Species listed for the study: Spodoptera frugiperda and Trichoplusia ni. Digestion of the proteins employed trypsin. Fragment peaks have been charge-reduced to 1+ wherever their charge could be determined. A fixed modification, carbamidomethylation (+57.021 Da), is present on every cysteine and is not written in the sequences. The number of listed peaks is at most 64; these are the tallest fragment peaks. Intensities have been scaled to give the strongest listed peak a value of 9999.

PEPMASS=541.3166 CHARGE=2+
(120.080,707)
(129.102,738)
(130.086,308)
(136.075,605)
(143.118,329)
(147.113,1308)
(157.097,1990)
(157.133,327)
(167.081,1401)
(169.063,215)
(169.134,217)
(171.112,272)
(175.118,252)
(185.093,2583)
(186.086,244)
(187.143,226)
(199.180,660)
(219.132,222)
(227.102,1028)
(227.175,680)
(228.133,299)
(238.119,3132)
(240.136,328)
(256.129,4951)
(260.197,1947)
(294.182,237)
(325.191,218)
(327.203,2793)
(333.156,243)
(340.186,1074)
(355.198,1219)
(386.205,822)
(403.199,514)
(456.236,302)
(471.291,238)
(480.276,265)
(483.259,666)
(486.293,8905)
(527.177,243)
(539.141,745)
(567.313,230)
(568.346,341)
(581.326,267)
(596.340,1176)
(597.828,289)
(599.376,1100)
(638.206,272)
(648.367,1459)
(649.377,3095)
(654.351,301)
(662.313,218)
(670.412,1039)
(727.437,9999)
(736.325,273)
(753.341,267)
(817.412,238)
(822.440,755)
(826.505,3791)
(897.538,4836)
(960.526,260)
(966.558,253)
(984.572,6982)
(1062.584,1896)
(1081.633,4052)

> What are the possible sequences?
PSAVGALPEIK - 0.99

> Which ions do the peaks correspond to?
mz,ion
147.113,y1
260.197,y2
486.293,y4
599.376,y5
670.412,y6
727.437,y7
826.505,y8
897.538,y9
984.572,y10
185.093,b2
256.129,b3
355.198,b4
483.259,b6
596.340,b7
822.440,b9
129.102,y1-H2O
130.086,y1-NH3
966.558,y10-H2O
167.081,b2-H2O
238.119,b3-H2O
157.097,a2
228.133,a3
327.203,a4
568.346,a7
1081.633,prec
143.118,AV-CO internal
171.112,AV internal
227.102,PE internal
340.186,LPE internal

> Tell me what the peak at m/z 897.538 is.
That's y9 at m/z 897.538, in other words the last 9 residues (AVGALPEIK), charge 1+.

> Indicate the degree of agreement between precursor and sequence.
Error +0.7 ppm vs. calculated m/z 541.3162.

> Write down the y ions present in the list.
y1, y2, y4, y5, y6, y7, y8, y9 and y10.